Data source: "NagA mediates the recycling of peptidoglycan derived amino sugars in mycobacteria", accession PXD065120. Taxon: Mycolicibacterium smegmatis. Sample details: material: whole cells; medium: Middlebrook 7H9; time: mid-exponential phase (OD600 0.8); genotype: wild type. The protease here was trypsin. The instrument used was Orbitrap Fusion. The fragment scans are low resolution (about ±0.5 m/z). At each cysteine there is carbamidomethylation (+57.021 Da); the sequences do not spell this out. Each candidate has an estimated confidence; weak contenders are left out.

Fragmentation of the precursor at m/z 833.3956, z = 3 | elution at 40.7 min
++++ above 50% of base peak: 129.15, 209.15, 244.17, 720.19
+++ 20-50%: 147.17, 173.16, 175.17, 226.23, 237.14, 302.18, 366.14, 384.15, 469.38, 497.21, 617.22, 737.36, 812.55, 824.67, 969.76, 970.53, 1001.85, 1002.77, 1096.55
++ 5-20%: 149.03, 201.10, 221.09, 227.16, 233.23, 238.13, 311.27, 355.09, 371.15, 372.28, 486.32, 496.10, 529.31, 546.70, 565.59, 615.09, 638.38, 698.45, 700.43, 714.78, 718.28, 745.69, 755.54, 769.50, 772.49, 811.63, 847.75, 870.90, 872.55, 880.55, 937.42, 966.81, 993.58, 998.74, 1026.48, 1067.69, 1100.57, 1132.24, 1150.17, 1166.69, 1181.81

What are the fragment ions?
{"y1": 147.17, "y2": 244.17, "y3": 372.28, "y10^2": 615.09, "y17^2": 1001.85, "b2": 237.14, "b3": 384.15, "b4": 497.21, "b9": 1026.48, "y1-18": 129.15, "y4-17": 486.32, "y9-17": 1096.55, "b3-18": 366.14, "a2": 209.15, "b17^2 or y8": 998.74}

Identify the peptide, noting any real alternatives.
HVM[+15.9949]IPGM[+15.9949]IDEDDDRPIEMKPK (99%)

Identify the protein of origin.
5,10-methylenetetrahydrofolate reductase (MSMEG_6596, A0R6M0), residues 49 to 69; it is shared, with other genes numbering 1.

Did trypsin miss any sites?
No missed cleavages.

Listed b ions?
b2, b3, b4 and b9.